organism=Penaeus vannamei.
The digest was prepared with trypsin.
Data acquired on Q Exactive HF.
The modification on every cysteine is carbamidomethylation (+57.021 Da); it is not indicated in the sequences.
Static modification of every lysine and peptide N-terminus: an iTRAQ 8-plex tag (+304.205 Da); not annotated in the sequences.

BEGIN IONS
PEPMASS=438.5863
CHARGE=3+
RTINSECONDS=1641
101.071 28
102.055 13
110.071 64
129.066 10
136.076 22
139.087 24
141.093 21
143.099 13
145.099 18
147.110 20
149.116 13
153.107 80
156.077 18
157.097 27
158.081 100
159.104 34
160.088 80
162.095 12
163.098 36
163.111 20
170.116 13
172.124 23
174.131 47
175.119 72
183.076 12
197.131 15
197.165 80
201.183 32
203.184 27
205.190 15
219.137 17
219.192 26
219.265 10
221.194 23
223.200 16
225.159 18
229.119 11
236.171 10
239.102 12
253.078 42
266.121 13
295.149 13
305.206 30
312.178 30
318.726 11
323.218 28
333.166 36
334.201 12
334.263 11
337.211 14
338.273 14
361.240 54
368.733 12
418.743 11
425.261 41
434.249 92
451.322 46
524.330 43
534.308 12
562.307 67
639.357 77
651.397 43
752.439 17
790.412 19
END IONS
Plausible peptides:
1. EQIDVIHR: 99%
Modified residues: only the fixed ones
Formula: C50[13C]7H96N17[15N]O17
Calculated monoisotopic mass: 1312.7406 Da
Share of listed intensity explained: 29%
Source protein: Dipeptidase (C7M84_020850, A0A3R7P503)
Residues: 145-152
Organism: Penaeus vannamei
Neutral mass: 1312.737 Da
Cleavage: one end was not made by the enzyme
Peak labels:
  434.249 b1+
  639.357 y5+
  175.119 y1+
  562.307 b2+
  110.071 imm(H)
  524.330 y4+
  425.261 y3+
  312.178 y2+
  101.071 imm(Q)
  752.439 y6+
  102.055 imm(E)
  295.149 y2-NH3+